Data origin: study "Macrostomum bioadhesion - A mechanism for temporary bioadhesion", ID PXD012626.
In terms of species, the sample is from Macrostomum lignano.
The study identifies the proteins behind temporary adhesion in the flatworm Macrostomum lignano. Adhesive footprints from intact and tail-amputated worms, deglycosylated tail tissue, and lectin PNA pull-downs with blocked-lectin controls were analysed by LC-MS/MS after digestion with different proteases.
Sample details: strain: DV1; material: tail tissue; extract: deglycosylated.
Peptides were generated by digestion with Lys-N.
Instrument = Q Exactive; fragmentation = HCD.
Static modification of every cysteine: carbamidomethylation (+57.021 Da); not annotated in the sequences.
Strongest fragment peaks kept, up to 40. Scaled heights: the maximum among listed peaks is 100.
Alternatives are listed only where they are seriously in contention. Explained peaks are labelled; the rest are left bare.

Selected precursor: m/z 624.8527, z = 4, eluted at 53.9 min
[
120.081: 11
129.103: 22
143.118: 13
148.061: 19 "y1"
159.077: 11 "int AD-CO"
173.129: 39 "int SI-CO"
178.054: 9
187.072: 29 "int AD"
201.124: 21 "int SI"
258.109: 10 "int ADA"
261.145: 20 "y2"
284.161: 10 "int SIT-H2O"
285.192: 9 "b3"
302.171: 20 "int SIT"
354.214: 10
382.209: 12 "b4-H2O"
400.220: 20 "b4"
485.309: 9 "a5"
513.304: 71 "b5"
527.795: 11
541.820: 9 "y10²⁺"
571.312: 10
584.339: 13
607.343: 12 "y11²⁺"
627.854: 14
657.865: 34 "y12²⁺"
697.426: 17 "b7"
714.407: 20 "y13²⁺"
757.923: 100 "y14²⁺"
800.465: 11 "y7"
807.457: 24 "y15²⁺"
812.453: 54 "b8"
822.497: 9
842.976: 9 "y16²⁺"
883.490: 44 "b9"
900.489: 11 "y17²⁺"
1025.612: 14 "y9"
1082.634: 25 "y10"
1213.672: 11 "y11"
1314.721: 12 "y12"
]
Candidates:
1. KGVDILADAVSITMGPKGRNVILE: 99%
Mods: none; Molecular formula: C109H190N30O34S; Monoisotopic mass: 2495.3781 Da; Mass error: +1.4 ppm; Share of listed intensity explained: 85%; Measured neutral mass: 2495.382 Da; Order not fixed by the main ion series: K1-V3, L6-A7, P16-K17, G18-I22